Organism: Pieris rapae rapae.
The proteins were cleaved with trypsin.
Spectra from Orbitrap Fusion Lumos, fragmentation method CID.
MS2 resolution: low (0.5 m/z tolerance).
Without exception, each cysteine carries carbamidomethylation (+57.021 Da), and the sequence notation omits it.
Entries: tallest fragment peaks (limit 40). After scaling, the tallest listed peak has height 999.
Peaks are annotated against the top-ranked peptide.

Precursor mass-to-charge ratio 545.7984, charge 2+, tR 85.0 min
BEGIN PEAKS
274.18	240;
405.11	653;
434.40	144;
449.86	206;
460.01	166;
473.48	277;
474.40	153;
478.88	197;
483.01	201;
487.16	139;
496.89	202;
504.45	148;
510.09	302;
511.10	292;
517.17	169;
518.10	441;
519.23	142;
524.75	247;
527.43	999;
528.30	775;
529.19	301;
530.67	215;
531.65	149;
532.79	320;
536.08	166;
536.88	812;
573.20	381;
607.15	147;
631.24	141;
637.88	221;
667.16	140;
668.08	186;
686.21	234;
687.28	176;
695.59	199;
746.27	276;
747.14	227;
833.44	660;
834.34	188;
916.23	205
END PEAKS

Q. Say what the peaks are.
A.
* 274.18 = y2
* 405.11 = y3
* 460.01 = b5
* 518.10 = y4
* 519.23 = y4 isotope
* 536.88 = prec-H2O^2
* 573.20 = b6
* 631.24 = y5
* 686.21 = b7
* 746.27 = y6
* 833.44 = y7
* 834.34 = y7 isotope
* 916.23 = b9

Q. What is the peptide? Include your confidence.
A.
1. SGLSDLLMVR (confident)

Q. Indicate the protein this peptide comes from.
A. J domain-containing protein (PIBRA_LOCUS4961, A0A9P0XAM6, Pieris brassicae), residues 223 to 232; it is shared, with other genes numbering 1.

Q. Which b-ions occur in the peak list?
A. b5, b6, b7 and b9.

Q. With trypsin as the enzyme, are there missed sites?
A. No missed cleavages.